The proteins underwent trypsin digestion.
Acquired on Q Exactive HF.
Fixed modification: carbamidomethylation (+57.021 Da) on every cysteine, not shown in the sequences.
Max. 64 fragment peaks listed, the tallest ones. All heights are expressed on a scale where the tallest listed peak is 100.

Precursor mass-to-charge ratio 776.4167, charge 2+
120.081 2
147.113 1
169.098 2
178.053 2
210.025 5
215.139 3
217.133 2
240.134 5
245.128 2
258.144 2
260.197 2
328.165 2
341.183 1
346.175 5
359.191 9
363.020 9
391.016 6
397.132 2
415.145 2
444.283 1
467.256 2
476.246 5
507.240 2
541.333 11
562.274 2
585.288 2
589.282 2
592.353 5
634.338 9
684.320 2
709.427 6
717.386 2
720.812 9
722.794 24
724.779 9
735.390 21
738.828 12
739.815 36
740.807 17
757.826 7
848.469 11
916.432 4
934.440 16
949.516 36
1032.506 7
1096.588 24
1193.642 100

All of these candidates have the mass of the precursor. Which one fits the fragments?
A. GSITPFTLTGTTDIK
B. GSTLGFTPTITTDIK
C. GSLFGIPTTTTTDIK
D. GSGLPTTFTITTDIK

Choice A (GSITPFTLTGTTDIK). In terms of matched b and y ions, the counts are 10 for A, 4 for B, 3 for C and 2 for D.

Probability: 99%
Fragment matches: imm. F 120.08, y(1) 147.11, internal-IT 215.14, internal-PF-28 217.13, b(3)-18 240.13, internal-PF 245.13, b(3) 258.14, y(2) 260.20, internal-TPF-18 328.17, b(4)-18 341.18, internal-TPF 346.18, b(4) 359.19, y(6) 634.34, y(7)-18 717.39, y(7) 735.39, y(8) 848.47, y(9) 949.52, y(10) 1096.59, y(11) 1193.64